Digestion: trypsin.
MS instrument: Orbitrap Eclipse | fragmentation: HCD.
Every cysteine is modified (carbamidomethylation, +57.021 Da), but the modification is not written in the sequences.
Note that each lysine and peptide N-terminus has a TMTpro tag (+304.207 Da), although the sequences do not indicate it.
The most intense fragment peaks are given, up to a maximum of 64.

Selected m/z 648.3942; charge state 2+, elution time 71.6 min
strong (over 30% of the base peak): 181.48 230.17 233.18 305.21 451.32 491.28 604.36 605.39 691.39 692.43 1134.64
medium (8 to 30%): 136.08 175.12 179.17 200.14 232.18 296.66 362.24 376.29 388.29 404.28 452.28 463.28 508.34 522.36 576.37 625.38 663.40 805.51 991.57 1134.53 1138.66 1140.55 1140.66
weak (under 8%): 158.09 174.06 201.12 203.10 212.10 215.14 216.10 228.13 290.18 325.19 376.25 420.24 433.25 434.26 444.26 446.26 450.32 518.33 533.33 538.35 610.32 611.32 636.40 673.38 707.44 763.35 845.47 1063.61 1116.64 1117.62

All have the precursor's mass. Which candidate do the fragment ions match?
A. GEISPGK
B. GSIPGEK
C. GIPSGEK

Answer: A
Matching b and y ions: 10 for A, 3 for B and 3 for C.

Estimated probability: 0.99
Annotated peaks: 201.12 = internal IS, 305.21 = cleaved tag, 362.24 = b1+, 451.32 = y1+, 463.28 = a2+, 491.28 = b2+, 508.34 = y2+, 576.37 = a3+, 604.36 = b3+, 605.39 = y3+, 663.40 = a4+, 673.38 = b4-H2O+, 691.39 = b4+, 692.43 = y4+, 805.51 = y5+, 845.47 = b6+